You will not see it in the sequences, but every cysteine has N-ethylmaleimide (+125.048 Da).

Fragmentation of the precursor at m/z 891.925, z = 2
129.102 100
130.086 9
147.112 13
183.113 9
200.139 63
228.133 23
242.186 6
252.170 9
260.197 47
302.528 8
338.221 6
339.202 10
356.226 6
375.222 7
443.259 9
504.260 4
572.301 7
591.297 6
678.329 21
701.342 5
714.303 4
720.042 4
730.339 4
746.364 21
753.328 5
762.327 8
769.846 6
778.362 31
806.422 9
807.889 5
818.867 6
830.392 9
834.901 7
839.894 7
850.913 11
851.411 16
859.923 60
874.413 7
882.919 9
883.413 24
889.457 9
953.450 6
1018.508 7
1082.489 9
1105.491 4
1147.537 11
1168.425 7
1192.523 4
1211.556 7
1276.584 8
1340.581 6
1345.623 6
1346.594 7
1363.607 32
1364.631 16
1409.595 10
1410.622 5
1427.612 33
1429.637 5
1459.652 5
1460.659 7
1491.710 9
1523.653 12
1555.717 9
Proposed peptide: NLKSEEEM(+15.99)KSSEDLK
Conf.: near certain
Monoisotopic mass: 1781.8353 Da; Bonds covered: 14 of 14; From protein: Myoglobin (Mb, Q9QZ76); Protein's organism: Rattus norvegicus; Residues the ladder does not order: none
Fragment matches: 129.10 [y1-H2O], 200.14 [a2], 859.92 [p-CH4SO²⁺], 260.20 [y2], 1427.61 [y12], 778.36 [y13²⁺], 883.41 [p-NH3²⁺], 228.13 [b2], 746.36 [y13-CH4SO²⁺], 678.33 [y6], 147.11 [y1], 1523.65 [b13], 1147.54 [y10-CH4SO], 339.20 [b3-NH3], 1409.60 [y12-H2O], 882.92 [p-H2O²⁺], 889.46 [y8-CH4SO], 1491.71 [y13-CH4SO], 806.42 [y7], 1082.49 [y9], 830.39 [b7], 1555.72 [y13], 130.09 [y1-NH3], 443.26 [b4], 762.33 [b13²⁺], 1276.58 [y11-CH4SO], 572.30 [b5], 375.22 [y3], 834.90 [y14²⁺], 1211.56 [y10], 1460.66 [b13-CH4SO isotope], 818.87 [b14²⁺], 242.19 [y2-H2O], 338.22 [b3-H2O], 591.30 [y5], 1340.58 [y11], 356.23 [b3], 769.85 [y13-NH3²⁺], 953.45 [y8], 753.33 [b13-H2O²⁺], 701.34 [b6], 1459.65 [b13-CH4SO], 504.26 [y4], 714.30 [y12²⁺]

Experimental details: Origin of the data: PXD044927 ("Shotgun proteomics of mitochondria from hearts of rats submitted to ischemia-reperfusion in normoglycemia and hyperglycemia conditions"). Organism: Rattus norvegicus. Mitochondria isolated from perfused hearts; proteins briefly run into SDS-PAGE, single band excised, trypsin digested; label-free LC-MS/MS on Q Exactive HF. Experimental condition: material: cardiac mitochondria; treatment: ex vivo ischemia-reperfusion; medium: hyperglycemic Krebs-Henseleit buffer. The enzyme used for digestion was trypsin. The instrument was Q Exactive HF.